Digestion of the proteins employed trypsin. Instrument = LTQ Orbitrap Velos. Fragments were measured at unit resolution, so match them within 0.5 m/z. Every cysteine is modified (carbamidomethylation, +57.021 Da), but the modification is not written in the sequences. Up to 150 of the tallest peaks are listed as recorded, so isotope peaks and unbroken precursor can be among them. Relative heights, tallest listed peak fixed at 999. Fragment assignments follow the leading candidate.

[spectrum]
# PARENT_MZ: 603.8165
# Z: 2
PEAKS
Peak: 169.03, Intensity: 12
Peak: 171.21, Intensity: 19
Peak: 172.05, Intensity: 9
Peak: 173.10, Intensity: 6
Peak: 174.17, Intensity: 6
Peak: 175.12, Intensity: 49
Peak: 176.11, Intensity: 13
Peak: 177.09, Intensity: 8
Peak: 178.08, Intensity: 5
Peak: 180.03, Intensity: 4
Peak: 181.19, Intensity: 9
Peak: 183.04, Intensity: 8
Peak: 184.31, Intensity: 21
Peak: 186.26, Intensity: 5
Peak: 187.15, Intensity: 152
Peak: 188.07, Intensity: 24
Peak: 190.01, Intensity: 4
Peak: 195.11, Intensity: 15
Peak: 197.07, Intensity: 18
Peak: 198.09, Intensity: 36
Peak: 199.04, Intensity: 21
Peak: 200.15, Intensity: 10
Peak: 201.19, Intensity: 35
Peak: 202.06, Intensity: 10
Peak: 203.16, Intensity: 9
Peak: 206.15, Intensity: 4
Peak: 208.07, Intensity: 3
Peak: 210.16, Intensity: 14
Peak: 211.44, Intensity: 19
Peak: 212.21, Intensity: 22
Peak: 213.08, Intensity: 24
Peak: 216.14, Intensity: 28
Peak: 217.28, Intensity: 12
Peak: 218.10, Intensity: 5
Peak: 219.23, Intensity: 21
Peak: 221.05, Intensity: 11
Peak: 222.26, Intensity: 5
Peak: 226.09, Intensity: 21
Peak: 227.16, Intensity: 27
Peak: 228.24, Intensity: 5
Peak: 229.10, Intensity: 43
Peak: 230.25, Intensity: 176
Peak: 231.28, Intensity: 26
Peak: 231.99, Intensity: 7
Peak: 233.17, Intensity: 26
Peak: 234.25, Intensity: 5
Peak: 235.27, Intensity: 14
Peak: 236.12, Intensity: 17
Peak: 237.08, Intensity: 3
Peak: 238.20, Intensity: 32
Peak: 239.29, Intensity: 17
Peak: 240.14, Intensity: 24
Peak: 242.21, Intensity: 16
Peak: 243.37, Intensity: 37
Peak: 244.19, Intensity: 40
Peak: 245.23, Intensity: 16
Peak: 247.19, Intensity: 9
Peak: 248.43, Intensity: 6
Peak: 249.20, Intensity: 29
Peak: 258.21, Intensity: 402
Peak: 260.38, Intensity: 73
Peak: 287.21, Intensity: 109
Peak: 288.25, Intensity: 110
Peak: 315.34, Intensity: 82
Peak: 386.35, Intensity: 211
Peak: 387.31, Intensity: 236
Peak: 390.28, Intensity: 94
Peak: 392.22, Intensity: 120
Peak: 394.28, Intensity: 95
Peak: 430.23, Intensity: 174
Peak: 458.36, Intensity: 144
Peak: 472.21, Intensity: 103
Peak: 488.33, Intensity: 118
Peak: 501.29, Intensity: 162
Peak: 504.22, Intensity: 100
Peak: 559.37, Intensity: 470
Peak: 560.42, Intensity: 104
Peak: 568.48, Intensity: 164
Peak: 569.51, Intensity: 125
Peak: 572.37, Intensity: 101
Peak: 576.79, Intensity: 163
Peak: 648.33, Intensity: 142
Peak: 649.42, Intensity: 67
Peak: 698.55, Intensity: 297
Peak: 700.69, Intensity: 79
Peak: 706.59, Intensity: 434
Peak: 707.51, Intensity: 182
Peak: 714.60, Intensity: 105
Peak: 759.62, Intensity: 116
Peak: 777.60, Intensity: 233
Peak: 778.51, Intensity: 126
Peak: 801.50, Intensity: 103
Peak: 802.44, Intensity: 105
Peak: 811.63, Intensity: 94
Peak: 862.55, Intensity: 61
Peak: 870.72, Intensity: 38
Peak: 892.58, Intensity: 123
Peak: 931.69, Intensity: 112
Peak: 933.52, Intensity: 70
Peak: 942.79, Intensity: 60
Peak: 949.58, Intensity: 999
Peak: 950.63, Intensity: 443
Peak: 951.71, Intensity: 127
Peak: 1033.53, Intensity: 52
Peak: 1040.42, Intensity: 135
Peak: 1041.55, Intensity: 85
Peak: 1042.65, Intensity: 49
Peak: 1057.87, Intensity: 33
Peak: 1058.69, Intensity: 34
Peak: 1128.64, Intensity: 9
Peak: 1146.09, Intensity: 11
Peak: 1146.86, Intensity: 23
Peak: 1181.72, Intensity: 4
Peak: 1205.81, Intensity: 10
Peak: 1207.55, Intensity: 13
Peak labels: 175.12 -> y1 +R; 387.31 -> y3 +LV; 458.36 -> y4 +A; 559.37 -> y5 +T; 706.59 -> y6 +F; 777.60 -> y7 +A; 892.58 -> y8 +D; 949.58 -> y9 +G; 568.48 -> y10++ +W; 258.21 -> b2 +AW; 315.34 -> b3 +G; 430.23 -> b4 +D; 501.29 -> b5 +A; 648.33 -> b6 +F; 933.52 -> b9 +TAL; 240.14 -> b2-H2O; 802.44 -> b8-H2O; 230.25 -> a2; 287.21 -> a3; 560.42 -> y5 M+1; 649.42 -> b6 M+1; 707.51 -> y6 M+1; 778.51 -> y7 M+1; 950.63 -> y9 M+1
What it could be:
1. AWGDAFTALVR (confidence 99%)
Mods: none
Chemical formula: C56H83N15O15
Calculated mass: 1205.6193 Da
Precursor mass error: -0.7 ppm
Cleavages seen: 10 of 10
Observed mass: 1205.618 Da
Residues the ladder does not order: none